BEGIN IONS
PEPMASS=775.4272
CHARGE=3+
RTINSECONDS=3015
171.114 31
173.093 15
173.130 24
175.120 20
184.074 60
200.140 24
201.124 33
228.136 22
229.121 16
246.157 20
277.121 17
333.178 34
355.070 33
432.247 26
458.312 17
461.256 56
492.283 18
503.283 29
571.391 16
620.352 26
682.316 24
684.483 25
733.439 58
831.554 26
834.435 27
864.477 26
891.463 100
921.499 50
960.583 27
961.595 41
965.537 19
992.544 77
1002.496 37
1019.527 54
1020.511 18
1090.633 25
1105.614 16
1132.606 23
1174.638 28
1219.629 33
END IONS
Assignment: HQILQLMGALSLQGSMLAVGEK
How sure: 99%
Formula: C101H174N28O30S2
Bonds covered: 13 of 21
Protein match: Pulmonary surfactant-associated protein A (SFTPA1, Q95L88)
Position in protein: 116-137
Peak annotations:
891.463,y9
992.544,b9
733.439,b6
461.256,b8^2+
1019.527,y10
921.499,b8
1002.496,y10-17
333.178,y3
201.124,int LS
1219.629,y12
171.114,int AV
503.283,y5
1174.638,b11-18
834.435,y8
620.352,b5
432.247,y4
864.477,b7
173.130,int LS-28
1132.606,y11
228.136,int AVG
1105.614,b10

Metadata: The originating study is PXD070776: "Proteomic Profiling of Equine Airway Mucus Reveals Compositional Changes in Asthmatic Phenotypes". Sample origin: Equus caballus. Digest: trypsin. Fragmentation: HCD; instrument: Q Exactive HF.